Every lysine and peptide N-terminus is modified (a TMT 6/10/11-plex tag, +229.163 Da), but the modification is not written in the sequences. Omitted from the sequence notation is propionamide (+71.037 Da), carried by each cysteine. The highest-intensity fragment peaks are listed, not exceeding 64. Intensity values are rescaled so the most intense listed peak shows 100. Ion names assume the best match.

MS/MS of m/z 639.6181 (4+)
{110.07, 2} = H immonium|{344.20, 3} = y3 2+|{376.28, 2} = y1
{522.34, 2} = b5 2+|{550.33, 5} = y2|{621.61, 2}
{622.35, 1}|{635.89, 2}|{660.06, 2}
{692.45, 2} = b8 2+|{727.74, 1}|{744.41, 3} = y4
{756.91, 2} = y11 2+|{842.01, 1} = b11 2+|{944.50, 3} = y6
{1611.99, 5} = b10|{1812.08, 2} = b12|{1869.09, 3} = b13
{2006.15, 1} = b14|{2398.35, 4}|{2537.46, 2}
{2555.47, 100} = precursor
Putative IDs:
- DLKLDNILLDAEGHCK (prob. 99%)
Molecular formula: C104[13C]12H194N25[15N]3O33S | Mass error: +1.4 ppm | Intensity explained: 91% | Species: Mus musculus

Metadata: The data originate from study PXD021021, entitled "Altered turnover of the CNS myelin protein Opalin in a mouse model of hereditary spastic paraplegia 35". The origin of the sample is Mus musculus. The digestion used trypsin. The instrument was LTQ Orbitrap Velos. Charge deconvolution was applied to those fragments whose charge was readable.